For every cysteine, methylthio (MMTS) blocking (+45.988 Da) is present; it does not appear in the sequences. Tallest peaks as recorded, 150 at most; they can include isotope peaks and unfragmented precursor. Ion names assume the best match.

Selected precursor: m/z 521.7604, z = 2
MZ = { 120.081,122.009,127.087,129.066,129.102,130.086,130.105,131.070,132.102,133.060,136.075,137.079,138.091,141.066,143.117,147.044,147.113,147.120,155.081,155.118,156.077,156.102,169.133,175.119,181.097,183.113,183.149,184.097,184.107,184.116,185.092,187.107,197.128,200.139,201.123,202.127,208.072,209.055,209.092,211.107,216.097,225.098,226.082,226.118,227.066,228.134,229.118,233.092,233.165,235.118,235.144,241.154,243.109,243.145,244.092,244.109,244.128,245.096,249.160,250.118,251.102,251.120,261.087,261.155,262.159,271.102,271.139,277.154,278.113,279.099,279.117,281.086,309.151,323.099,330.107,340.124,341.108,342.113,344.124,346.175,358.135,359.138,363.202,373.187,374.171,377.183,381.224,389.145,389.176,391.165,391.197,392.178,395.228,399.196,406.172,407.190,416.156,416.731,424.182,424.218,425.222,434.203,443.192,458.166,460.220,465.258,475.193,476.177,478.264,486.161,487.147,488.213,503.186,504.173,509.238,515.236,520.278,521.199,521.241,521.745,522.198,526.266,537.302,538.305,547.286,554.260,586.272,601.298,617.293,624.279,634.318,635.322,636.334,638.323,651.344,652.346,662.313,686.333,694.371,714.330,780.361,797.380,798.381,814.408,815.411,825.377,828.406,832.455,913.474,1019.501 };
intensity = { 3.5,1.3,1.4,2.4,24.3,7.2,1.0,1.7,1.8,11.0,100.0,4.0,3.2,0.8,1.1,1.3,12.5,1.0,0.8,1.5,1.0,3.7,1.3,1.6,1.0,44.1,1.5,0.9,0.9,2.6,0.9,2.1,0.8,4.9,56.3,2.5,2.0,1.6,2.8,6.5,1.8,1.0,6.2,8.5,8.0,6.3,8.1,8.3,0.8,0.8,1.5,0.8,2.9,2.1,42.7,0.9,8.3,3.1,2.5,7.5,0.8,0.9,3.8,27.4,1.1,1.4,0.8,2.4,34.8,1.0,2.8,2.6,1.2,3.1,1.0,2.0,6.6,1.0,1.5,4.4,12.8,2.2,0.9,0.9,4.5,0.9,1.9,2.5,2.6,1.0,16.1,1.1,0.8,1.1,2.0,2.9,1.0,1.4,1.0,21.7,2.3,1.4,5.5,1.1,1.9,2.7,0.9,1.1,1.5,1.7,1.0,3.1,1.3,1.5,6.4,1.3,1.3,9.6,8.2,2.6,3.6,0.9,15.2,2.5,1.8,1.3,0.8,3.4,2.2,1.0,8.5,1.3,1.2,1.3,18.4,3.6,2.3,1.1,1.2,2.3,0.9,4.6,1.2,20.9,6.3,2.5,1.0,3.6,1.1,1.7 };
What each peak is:
* 129.10 = y1-H2O
* 130.09 = y1-NH3
* 130.11 = y1-H2O isotope
* 136.08 = immonium Y
* 137.08 = immonium Y isotope
* 147.11 = y1
* 200.14 = internal NL-CO
* 201.12 = a2
* 202.13 = a2 isotope
* 211.11 = b2-H2O
* 228.13 = internal NL
* 229.12 = b2
* 243.15 = y2-H2O
* 244.13 = y2-NH3
* 249.16 = internal LY-CO
* 250.12 = internal YN-CO
* 251.12 = internal YN-CO isotope
* 261.16 = y2
* 262.16 = y2 isotope
* 277.15 = internal LY
* 278.11 = internal YN
* 279.12 = internal YN isotope
* 374.17 = b3-H2O
* 377.18 = internal VYN
* 391.20 = internal YNL
* 392.18 = b3
* 399.20 = y6-NH3++
* 407.19 = y3-NH3
* 424.22 = y3
* 425.22 = y3 isotope
* 488.21 = b4-H2O
* 537.30 = y4
* 538.31 = y4 isotope
* 554.26 = internal YNLY
* 601.30 = b5-H2O
* 634.32 = y5-NH3
* 635.32 = y5-NH3 isotope
* 651.34 = y5
* 652.35 = y5 isotope
* 797.38 = y6-NH3
* 798.38 = y6-NH3 isotope
* 814.41 = y6
* 815.41 = y6 isotope
* 913.47 = y7
Ranked matches:
  EVYNLYNK (99%)
Mods: none; Mass error: -6.6 ppm; Share of listed intensity explained: 58%; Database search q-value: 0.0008; Precursor neutral mass: 1041.506 Da

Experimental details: The biological material was derived from Marchantia polymorpha. The protein sample was treated with trypsin for digestion. Fragmentation: HCD; instrument: Orbitrap Exploris 480.